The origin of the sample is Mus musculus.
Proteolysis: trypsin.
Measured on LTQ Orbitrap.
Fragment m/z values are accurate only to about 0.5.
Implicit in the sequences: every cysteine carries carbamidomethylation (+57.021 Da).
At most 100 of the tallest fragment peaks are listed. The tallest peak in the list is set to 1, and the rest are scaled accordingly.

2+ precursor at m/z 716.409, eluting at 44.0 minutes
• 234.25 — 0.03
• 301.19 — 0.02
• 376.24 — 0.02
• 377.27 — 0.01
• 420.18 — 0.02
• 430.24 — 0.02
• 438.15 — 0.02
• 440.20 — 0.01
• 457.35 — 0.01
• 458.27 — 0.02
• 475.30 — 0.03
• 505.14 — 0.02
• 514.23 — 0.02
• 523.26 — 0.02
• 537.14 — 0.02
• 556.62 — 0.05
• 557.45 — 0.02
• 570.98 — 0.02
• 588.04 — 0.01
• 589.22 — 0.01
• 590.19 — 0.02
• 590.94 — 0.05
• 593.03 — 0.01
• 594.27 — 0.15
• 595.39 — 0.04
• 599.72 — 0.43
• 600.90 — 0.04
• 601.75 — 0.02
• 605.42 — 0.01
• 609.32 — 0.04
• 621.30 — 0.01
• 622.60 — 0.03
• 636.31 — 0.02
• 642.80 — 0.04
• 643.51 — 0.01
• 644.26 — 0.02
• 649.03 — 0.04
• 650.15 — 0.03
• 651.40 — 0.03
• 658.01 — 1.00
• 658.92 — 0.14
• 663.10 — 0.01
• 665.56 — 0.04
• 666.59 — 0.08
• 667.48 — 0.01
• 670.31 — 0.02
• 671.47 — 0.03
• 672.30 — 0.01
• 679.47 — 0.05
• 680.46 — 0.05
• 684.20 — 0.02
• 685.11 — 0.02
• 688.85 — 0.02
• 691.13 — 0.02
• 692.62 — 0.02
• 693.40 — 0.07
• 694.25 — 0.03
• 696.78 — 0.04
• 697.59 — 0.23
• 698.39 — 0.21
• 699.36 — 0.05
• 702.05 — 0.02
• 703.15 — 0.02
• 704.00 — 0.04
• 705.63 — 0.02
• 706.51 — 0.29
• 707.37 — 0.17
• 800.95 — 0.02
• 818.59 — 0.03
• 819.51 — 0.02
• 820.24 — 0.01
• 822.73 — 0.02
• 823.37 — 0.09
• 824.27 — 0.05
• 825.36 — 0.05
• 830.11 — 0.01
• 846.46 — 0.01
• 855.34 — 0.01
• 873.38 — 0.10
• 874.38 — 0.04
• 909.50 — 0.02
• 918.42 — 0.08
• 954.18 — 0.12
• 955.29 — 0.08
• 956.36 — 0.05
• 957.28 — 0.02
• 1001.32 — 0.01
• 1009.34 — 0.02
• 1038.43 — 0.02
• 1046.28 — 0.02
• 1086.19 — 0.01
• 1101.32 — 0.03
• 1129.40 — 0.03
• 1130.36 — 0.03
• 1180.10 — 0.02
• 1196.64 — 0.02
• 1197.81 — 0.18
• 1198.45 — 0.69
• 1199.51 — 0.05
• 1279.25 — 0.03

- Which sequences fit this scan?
  VK(+6)PFMTGAAEQIK(+6) - 99%

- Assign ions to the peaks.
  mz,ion
594.27,y5
823.37,y8
954.18,y9
1101.32,y10
1198.45,y11
599.72,y11^2+
666.59,y12^2+
234.25,b2
609.32,b5
909.50,b9
658.01,y12-18^2+
693.40,b6-17
595.39,y5 isotope
694.25,b6-17 isotope
824.27,y8 isotope
955.29,y9 isotope
1199.51,y11 isotope

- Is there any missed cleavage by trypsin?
  None present.

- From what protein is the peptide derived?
  Translationally-controlled tumor protein (Tpt1, P63028), residues 111 to 123.

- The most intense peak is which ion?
  The peak at m/z 658.01 is y12-18^2+: the last 12 residues (KPFMTGAAEQIK), charge 2+ after loss of water.